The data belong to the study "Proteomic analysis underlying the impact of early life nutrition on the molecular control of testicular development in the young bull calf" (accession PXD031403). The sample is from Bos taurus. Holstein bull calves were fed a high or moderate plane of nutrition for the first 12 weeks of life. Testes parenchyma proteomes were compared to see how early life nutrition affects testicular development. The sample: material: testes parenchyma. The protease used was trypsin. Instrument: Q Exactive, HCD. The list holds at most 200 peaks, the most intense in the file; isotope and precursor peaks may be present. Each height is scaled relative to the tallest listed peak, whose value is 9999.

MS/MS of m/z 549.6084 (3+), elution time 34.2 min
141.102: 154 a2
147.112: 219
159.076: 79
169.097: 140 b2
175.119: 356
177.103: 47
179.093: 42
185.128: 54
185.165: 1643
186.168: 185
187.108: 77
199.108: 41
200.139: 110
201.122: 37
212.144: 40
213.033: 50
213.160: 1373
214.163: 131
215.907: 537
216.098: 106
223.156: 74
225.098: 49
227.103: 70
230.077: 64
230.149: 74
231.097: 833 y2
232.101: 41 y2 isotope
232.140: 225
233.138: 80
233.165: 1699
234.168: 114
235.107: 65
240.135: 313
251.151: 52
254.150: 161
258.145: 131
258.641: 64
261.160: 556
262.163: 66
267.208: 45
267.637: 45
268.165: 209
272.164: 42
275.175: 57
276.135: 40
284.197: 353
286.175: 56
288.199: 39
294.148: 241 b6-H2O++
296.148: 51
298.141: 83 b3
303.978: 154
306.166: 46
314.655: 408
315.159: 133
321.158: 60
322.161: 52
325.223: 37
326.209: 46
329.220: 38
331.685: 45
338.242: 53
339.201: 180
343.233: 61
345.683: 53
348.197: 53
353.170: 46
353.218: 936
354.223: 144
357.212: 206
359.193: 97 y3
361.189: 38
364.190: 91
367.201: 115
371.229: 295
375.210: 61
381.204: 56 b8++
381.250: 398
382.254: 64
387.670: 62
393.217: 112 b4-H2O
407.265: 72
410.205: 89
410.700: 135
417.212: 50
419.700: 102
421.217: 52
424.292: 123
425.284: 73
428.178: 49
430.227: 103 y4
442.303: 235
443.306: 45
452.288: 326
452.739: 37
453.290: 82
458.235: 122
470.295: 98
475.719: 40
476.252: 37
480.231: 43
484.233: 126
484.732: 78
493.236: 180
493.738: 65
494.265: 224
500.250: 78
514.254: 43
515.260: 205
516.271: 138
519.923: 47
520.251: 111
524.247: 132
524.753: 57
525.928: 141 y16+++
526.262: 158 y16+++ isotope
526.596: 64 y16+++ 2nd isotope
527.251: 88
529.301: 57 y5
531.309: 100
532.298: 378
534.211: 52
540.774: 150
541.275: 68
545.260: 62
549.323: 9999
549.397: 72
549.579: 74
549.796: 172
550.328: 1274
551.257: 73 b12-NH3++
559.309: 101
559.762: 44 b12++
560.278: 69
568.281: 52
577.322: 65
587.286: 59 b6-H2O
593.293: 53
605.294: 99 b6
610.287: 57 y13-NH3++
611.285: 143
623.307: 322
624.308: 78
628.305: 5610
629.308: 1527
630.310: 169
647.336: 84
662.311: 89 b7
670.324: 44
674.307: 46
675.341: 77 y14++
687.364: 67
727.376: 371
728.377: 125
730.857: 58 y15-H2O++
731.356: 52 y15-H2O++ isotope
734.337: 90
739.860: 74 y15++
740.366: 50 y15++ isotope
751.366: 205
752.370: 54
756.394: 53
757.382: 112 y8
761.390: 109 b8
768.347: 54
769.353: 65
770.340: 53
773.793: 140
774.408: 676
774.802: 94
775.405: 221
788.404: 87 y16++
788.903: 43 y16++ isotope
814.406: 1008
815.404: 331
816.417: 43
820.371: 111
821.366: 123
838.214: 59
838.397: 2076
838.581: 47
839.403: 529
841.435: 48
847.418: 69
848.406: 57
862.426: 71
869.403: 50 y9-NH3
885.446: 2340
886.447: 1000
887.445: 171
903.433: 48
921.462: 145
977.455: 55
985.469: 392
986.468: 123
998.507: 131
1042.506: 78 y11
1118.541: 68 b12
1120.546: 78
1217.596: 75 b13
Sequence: APELGHGVEGGNVAKPD
How sure: 0.80
Other contenders: anything else, probability 0.20